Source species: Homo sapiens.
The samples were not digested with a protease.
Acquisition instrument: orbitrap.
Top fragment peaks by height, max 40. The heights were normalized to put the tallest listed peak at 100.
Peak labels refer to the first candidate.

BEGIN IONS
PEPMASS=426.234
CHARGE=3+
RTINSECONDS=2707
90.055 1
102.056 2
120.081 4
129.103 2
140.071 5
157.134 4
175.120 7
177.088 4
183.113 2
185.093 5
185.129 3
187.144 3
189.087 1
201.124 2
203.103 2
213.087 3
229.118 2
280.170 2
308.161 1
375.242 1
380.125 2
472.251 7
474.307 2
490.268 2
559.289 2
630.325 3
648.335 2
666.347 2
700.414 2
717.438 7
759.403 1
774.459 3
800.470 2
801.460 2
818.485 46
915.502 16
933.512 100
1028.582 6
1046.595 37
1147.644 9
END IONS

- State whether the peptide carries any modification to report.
  No, nothing to report.

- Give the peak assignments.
  a1 102.06; y1 175.12; int(SL-H2O) 183.11; int(TS) 189.09; int(SL) 201.12; a2 203.10; b2-H2O 213.09; int(ID) 229.12; y4 474.31; y6-NH3 700.41; y6 717.44; y7-H2O 800.47; y7-NH3 801.46; y7 818.49; y8-H2O 915.50; y8 933.51; y9-H2O 1028.58; y9 1046.60; y10 1147.64

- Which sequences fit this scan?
  ETIDTSRVSLR
Est. probability: 0.99

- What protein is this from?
  ADP-dependent glucokinase (ADPGK, Q9BRR6), residues 418 to 428.